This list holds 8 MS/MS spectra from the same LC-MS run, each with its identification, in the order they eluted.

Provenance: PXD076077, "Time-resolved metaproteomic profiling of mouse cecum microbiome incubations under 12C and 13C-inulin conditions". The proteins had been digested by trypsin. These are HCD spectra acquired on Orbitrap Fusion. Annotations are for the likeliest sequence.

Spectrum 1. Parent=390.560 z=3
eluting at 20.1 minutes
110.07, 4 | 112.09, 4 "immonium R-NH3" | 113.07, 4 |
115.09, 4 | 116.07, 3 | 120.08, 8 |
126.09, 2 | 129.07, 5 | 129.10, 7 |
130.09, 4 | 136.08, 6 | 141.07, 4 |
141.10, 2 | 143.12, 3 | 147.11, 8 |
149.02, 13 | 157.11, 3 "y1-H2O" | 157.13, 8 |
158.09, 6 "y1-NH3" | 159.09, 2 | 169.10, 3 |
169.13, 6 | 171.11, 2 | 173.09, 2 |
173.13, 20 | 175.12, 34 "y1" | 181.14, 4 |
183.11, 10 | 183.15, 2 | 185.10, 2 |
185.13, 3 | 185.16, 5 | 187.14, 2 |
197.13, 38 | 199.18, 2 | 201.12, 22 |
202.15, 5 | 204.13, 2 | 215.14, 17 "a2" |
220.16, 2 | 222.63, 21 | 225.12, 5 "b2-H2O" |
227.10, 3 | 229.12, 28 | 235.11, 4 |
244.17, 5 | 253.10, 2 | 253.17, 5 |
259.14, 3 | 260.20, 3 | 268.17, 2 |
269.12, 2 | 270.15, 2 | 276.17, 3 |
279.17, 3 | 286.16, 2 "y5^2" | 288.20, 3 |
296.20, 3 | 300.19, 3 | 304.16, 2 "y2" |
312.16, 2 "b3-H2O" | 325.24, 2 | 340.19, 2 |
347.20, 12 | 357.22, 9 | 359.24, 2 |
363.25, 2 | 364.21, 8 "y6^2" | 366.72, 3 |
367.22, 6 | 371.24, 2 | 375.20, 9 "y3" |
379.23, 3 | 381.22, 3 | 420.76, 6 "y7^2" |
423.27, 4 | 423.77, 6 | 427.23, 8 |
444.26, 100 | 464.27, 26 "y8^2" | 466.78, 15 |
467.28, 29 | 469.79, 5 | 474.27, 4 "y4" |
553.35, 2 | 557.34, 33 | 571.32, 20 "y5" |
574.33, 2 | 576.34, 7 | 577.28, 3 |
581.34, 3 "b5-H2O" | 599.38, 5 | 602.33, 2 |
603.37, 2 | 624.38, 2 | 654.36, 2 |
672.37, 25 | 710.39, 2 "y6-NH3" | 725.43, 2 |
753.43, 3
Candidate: ELSLRPVAER (confidence 99%)
Intensity explained: 20%
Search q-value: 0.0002

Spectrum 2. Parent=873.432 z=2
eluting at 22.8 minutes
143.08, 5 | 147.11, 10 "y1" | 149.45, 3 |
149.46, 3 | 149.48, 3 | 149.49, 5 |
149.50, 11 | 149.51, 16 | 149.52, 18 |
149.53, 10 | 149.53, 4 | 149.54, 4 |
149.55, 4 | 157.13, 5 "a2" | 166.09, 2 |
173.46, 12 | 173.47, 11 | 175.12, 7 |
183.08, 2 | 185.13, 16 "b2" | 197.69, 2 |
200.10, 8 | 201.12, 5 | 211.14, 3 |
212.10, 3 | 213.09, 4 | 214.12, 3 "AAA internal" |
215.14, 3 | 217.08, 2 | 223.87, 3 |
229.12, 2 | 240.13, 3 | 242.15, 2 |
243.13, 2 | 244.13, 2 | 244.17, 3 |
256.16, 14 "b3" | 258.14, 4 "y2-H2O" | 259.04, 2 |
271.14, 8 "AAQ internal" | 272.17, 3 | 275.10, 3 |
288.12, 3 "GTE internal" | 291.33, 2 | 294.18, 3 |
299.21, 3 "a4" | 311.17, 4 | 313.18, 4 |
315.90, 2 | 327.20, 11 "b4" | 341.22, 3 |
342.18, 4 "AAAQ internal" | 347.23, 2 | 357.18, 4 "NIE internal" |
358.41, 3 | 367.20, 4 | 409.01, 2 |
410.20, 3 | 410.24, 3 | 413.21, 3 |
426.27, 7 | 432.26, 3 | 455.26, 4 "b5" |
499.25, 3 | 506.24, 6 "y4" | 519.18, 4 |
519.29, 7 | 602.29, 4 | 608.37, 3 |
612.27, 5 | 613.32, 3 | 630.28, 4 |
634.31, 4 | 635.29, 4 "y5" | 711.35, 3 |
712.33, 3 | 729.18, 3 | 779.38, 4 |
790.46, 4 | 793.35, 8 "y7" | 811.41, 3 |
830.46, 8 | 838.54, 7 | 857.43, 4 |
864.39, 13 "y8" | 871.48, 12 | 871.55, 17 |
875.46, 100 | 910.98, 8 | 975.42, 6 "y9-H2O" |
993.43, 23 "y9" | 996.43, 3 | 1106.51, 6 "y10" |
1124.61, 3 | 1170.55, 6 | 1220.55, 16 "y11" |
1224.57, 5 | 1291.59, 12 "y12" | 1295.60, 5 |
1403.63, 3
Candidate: LAAAQANIEAGTETEEK (confidence 99%)
Intensity explained: 28%
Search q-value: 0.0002

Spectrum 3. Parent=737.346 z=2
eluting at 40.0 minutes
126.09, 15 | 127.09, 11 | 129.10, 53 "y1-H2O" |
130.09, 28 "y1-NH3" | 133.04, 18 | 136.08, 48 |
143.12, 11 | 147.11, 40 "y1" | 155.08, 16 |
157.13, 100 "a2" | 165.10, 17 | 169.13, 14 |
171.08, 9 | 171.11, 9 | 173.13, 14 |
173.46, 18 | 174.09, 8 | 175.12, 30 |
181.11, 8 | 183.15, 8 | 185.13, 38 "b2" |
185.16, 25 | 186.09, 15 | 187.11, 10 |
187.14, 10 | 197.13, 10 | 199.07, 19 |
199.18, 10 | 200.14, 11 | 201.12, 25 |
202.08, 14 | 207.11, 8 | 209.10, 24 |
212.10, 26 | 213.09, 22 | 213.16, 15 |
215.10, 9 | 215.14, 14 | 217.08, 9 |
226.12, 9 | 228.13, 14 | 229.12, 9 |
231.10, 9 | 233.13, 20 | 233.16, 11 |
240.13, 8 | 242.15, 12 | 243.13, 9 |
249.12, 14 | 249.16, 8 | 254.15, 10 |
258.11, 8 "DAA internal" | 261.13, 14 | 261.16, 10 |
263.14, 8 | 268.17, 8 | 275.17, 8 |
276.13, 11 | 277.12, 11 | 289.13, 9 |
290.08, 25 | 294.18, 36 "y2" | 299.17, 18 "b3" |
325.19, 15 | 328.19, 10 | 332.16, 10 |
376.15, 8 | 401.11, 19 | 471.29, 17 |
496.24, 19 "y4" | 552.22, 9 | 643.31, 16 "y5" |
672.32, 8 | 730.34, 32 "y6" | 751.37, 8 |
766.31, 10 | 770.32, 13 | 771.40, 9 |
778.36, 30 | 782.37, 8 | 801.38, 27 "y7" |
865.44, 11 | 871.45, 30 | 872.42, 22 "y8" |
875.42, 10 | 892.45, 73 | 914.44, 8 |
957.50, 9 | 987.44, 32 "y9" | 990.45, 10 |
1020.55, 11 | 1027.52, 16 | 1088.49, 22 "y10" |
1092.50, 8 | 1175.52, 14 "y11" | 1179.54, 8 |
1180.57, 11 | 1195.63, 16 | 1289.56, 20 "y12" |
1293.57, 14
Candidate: AINSTDAASFSDFK (confidence 99%)
Intensity explained: 31%
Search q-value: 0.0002

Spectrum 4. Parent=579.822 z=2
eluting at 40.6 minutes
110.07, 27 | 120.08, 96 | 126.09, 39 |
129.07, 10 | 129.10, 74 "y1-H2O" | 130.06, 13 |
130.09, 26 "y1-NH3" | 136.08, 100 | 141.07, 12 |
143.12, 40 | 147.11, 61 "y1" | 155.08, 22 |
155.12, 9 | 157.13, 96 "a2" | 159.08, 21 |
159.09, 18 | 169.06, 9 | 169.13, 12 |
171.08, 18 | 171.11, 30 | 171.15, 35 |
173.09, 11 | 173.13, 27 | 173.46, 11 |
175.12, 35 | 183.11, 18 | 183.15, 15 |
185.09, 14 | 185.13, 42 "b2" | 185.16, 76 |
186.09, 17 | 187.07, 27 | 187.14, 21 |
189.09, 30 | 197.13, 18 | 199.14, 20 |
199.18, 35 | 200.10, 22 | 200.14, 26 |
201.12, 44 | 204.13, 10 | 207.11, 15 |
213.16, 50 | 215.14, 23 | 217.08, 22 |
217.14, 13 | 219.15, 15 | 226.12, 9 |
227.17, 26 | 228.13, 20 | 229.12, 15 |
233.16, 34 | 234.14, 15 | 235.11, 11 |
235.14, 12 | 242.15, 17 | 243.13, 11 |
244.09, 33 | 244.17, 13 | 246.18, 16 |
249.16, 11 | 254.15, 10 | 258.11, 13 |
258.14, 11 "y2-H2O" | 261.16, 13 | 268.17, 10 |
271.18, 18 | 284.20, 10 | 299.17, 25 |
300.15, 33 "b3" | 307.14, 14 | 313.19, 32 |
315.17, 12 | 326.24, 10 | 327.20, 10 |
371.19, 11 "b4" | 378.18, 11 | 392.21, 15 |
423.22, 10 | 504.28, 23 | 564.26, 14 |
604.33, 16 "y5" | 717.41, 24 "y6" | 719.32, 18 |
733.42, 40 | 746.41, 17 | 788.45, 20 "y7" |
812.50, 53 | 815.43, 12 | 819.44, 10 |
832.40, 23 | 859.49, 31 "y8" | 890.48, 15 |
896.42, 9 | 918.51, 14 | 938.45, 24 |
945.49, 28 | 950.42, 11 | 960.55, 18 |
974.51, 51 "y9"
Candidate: ALDAALSQIEK (confidence 99%)
Intensity explained: 21%
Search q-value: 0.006

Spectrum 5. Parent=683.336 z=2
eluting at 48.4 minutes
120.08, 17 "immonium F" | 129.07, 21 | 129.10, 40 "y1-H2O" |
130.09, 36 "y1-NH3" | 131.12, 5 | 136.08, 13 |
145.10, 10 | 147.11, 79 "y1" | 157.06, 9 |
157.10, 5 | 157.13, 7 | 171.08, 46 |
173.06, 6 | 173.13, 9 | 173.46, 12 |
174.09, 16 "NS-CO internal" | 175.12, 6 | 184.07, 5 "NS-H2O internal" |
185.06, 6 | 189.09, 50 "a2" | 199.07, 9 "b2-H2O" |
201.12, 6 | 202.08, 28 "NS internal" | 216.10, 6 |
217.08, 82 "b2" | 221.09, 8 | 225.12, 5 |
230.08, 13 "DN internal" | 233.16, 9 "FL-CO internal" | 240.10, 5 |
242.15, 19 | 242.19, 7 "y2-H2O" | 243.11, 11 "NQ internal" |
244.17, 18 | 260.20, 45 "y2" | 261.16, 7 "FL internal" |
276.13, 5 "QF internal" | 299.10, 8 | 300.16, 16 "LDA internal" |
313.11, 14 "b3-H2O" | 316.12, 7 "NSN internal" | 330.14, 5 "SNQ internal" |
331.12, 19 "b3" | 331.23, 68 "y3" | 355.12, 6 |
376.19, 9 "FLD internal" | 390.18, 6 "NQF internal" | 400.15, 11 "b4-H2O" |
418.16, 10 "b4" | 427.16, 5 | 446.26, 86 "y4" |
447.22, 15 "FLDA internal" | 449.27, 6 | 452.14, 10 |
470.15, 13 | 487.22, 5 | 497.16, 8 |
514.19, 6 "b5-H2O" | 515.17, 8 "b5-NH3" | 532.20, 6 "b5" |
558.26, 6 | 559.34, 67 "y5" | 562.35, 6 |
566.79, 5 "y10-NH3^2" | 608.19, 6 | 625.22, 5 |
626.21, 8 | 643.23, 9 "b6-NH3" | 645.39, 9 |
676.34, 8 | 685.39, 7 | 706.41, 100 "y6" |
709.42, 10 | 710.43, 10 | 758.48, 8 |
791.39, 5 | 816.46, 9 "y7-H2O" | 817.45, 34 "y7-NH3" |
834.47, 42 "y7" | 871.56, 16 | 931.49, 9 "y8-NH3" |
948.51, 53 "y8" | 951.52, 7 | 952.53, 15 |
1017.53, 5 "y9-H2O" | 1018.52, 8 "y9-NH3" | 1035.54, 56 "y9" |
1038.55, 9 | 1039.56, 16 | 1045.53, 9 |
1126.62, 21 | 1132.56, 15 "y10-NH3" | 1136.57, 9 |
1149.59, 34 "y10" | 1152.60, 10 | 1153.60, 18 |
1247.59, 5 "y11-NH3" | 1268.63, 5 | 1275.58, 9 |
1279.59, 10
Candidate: TDNSNQFLDALK (confidence 99%)
Intensity explained: 70%
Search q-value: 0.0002

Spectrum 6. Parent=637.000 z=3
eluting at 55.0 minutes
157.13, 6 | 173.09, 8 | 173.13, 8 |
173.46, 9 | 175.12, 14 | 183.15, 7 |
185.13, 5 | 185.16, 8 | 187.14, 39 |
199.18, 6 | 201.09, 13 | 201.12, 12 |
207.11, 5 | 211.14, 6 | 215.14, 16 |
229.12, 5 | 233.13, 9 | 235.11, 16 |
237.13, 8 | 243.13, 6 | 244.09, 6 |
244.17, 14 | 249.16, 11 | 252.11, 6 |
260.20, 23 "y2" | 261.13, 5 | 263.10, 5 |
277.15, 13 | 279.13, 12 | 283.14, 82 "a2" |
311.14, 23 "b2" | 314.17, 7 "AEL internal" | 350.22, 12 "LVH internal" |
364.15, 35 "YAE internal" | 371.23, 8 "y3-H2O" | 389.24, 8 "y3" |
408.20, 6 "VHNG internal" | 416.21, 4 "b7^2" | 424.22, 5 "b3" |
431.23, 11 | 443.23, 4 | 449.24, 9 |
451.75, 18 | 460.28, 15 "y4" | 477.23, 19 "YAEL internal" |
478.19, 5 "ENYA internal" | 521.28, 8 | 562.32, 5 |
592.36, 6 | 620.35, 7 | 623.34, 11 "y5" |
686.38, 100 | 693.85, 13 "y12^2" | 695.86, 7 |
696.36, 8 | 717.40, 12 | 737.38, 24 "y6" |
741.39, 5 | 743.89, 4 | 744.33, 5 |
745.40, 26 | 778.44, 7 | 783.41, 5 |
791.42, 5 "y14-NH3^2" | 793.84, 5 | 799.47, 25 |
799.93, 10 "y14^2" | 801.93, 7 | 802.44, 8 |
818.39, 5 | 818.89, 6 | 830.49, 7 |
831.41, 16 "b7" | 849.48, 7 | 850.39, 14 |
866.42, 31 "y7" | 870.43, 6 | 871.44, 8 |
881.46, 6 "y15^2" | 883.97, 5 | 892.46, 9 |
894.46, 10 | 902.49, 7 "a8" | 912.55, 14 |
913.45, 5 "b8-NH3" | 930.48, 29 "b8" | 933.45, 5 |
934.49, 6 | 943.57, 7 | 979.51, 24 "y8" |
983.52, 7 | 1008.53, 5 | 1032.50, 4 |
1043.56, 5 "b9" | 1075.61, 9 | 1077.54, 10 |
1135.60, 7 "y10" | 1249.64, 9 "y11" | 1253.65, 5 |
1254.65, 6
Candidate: FYLVHNGVIENYAELK (confidence 99%)
Intensity explained: 38%
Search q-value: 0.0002

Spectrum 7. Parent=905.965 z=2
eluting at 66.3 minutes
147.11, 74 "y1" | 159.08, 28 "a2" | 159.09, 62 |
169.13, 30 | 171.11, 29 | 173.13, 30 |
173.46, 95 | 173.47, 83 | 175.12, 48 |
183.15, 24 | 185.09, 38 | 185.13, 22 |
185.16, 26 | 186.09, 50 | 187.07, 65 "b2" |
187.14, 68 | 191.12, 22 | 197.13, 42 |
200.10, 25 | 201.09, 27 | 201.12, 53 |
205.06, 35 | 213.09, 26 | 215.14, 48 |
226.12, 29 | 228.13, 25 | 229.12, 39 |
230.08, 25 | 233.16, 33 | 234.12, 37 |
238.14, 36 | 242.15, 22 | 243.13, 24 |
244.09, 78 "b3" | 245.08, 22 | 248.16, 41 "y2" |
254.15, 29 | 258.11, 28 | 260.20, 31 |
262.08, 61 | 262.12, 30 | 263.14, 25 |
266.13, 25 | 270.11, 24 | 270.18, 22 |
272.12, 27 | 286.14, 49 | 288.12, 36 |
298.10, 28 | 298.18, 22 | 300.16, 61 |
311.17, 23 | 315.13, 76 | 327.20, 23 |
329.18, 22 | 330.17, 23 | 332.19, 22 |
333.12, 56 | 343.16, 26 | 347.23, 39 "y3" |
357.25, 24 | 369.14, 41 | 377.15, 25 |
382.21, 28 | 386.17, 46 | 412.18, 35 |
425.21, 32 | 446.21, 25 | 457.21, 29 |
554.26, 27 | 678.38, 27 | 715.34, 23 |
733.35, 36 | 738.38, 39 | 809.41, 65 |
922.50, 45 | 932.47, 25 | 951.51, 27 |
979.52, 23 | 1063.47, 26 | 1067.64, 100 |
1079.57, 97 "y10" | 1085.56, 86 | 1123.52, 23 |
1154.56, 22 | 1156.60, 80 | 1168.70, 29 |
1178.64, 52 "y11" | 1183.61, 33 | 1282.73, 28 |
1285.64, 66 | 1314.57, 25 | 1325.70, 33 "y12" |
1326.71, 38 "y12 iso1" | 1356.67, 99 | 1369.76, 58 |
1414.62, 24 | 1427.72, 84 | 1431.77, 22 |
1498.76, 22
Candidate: GEGELFVTADQAFVVTK (confidence 90%)
Intensity explained: 14%
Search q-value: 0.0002
Probable co-eluting peptide: ANEAAAEAYIAALEYSR/2 at m/z 906.94, with y1 175.12, b2 186.09, b3 315.13, b4 386.17, y3 425.21, b5 457.21, y4 554.26, y6 738.38, y7 809.41, y8 922.50, y9 1085.56, y10 1156.60, y11 1285.64, y12 1356.67, y13 1427.72

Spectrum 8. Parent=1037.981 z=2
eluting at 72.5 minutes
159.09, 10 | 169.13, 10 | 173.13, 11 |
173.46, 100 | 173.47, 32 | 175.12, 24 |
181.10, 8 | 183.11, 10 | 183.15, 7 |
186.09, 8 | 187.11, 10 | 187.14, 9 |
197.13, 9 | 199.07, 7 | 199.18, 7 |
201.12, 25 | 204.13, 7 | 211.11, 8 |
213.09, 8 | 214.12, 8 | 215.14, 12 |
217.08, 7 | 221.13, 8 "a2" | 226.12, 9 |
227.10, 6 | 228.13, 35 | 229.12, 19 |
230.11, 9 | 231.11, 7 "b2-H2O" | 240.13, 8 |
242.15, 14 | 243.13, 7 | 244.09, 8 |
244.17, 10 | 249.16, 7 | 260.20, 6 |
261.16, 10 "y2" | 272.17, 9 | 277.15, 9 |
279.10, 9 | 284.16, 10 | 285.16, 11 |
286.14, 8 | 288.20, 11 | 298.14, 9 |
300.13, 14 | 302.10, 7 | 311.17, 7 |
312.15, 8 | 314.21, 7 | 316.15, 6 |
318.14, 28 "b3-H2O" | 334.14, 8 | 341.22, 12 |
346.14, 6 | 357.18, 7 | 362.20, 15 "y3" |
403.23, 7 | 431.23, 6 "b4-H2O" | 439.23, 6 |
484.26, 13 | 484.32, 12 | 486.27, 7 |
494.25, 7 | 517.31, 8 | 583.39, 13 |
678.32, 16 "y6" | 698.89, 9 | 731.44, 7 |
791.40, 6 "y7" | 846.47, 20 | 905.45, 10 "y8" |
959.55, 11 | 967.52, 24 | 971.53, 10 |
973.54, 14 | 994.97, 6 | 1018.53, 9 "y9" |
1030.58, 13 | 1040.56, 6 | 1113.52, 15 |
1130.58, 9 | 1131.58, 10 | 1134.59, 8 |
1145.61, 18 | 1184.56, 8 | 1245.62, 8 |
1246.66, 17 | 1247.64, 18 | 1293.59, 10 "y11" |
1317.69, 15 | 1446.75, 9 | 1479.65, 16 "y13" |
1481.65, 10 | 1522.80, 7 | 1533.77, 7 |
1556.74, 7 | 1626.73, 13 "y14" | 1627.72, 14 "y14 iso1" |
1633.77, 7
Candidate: FTSIFGEC(cam)DINIANMTNK (confidence 90%)
Intensity explained: 14%
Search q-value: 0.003